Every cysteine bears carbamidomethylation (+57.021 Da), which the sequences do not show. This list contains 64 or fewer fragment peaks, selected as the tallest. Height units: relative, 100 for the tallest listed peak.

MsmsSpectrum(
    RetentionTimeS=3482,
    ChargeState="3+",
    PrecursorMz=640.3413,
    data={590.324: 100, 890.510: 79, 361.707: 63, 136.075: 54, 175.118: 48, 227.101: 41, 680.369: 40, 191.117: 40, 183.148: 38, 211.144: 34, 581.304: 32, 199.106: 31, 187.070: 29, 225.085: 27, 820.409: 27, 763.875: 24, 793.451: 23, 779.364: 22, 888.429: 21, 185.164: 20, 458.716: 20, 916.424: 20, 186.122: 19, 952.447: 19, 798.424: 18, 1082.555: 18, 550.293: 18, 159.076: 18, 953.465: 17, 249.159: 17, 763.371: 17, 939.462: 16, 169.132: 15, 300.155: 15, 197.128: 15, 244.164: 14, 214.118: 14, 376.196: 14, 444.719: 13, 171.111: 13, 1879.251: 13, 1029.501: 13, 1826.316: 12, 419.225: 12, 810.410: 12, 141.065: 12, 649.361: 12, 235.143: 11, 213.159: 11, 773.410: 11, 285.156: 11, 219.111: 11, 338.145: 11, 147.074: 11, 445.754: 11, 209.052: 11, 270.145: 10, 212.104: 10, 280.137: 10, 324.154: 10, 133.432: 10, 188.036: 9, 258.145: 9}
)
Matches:
- GEIAAHAEHLPLVSTAFR, near certain, 99%
Modifications: none; Calculated monoisotopic mass: 1918.0061 Da; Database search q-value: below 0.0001; From protein: sulfate adenylyltransferase (cysNC, A0A0K2G723); Position in protein: 304-321; Measured neutral mass: 1918.002 Da
Assignments: 159.08 [a2] | 175.12 [y1] | 187.07 [b2] | 280.14 [int. AAH] | 300.16 [b3] | 338.15 [int. HAE] | 376.20 [y3-NH3] | 445.75 [y8++] | 458.72 [b9++] | 581.30 [y5] | 680.37 [y6] | 779.36 [b8] | 793.45 [y7] | 888.43 [a9] | 890.51 [y8] | 916.42 [b9] | 1029.50 [b10]

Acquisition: Taxon: Nitrospira moscoviensis. Enzyme: trypsin. Measurements were performed with Q Exactive as the instrument.